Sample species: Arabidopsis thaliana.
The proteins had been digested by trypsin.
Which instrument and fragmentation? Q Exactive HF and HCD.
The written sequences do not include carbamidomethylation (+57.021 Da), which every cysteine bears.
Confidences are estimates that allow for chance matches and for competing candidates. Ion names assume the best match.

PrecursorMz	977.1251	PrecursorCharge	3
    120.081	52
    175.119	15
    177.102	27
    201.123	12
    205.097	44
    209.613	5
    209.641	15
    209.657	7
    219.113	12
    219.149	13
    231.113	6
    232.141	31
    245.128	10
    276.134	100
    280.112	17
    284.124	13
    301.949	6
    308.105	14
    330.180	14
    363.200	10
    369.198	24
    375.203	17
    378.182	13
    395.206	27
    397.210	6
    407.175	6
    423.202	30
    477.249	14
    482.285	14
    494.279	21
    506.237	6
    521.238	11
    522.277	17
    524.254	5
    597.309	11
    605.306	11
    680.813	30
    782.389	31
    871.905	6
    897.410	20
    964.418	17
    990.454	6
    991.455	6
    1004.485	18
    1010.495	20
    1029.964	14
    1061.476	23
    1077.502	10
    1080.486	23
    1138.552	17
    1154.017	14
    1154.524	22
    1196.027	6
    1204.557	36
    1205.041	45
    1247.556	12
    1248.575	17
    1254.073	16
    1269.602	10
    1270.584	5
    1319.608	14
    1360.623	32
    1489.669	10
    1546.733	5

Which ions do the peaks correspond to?
| m/z | ion |
|---|---|
| 175.12 | y1 +R |
| 232.14 | y2 +G |
| 369.20 | y3 +H |
| 482.29 | y4 +L |
| 597.31 | y5 +D |
| 782.39 | y7 +GQ |
| 897.41 | y8 +D |
| 1010.50 | y9 +L |
| 1138.55 | y10 +Q |
| 1269.60 | y11 +M |
| 1029.96 | y19++ |
| 1080.49 | y20++ +T |
| 1154.02 | y21++ +F |
| 1204.56 | y22++ +T |
| 1254.07 | y23++ +V |
| 205.10 | b2 +GF |
| 276.13 | b3 +A |
| 423.20 | b4 +F |
| 522.28 | b5 +V |
| 1196.03 | y22-NH3++ |
| 605.31 | b6-H2O |
| 177.10 | a2 |
| 395.21 | a4 |
| 494.28 | a5 |
| 201.12 | internal VT |
| 219.11 | internal FA |
| 120.08 | Imm-F |
| 1154.52 | y21++ M+1 |

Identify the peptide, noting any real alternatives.
1) GFAFVTFTSTEEASNAMQLDGQDLHGR (90%)

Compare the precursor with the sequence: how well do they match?
By calculation the m/z is 977.1189, which means an error of +6.4 ppm.

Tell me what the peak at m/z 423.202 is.
m/z 423.202: b4, the first 4 residues (GFAF), charge 1+.

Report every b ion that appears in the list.
b2, b3, b4 and b5.